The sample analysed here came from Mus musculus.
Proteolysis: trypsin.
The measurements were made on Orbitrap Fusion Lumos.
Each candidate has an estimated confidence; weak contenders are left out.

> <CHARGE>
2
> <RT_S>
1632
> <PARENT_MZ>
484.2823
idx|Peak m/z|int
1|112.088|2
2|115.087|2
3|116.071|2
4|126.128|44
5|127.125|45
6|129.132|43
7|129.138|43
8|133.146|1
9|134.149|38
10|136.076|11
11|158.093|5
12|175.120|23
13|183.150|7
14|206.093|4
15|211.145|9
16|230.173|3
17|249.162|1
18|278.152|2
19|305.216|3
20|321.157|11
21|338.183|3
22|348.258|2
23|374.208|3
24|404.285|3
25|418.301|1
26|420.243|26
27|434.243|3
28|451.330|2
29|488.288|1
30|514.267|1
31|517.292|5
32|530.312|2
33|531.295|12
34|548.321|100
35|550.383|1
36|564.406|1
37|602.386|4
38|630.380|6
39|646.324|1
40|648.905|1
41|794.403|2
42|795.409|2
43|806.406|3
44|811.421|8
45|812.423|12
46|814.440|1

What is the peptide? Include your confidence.
KPGHPLYR
Certainty: 85%
Lower-ranked matches: another sequence or form, 15%

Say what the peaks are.
548.321  y4
420.243  b4
175.120  y1
531.295  y4-NH3
136.076  immonium Y
321.157  y2-NH3
211.145  PL internal
183.150  PL-CO internal
630.380  b6
158.093  y1-NH3
517.292  b5
338.183  y2
434.243  y3-NH3
374.208  PLY internal
112.088  immonium R-NH3
530.312  y4-H2O

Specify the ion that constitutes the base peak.
That peak, m/z 548.321, is y4: the last 4 residues (PLYR), charge 1+.

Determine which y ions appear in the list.
y1, y2 and y4.